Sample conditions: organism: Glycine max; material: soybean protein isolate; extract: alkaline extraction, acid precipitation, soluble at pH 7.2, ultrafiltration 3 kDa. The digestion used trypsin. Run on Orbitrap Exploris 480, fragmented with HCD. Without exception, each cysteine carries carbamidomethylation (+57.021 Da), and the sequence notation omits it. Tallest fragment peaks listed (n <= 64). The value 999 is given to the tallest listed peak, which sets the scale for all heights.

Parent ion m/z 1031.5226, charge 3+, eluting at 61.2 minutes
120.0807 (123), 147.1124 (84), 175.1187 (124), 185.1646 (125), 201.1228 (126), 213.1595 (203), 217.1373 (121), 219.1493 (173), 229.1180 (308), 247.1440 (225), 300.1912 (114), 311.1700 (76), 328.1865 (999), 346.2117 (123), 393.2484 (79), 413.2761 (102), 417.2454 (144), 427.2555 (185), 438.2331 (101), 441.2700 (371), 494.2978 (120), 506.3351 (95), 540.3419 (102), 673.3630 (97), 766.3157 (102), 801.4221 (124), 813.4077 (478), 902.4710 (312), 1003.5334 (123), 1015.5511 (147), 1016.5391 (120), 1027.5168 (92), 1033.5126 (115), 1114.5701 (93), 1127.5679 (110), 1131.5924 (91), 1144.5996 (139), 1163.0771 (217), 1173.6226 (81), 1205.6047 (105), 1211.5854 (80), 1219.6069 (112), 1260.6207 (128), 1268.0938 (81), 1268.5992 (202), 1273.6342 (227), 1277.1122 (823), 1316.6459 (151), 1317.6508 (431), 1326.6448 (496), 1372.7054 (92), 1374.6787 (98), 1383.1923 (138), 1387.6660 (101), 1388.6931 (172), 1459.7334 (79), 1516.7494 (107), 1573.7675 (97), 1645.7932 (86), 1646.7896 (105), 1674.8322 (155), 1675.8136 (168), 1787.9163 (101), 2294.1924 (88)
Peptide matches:
* LDVLVNNAAEQ[Deamidated]HLTNSVEEITQQQLER [low]
* LDVLVN[Deamidated]NAAEQHLTNSVEEITQQQLER [very low]
Source protein: Uncharacterized protein (LOC100809384, A0A0R0J965)
Neutral mass: 3091.546 Da
Ion assignments (best match): y1 (175.1187) | int. VL-CO (185.1646) | a2 (201.1228) | int. VL (213.1595) | b2 (229.1180) | a3 (300.1912) | b3 (328.1865) | a4 (413.2761) | y3 (417.2454) | int. DVLV (427.2555) | b4 (441.2700) | b5 (540.3419) | y5 (673.3630) | y6 (801.4221) | y7 (902.4710) | y8 (1015.5511) | y17++ (1027.5168) | y9 (1144.5996) | y20++ (1163.0771) | y21-NH3++ (1211.5854) | y22-H2O++ (1268.0938) | y22-NH3++ (1268.5992) | y10 (1273.6342) | y22++ (1277.1122) | y23-H2O++ (1317.6508) | y23++ (1326.6448) | y11 (1372.7054) | y24-NH3++ (1374.6787) | y24++ (1383.1923) | y12 (1459.7334) | y13 (1573.7675) | y14 (1674.8322) | y15 (1787.9163)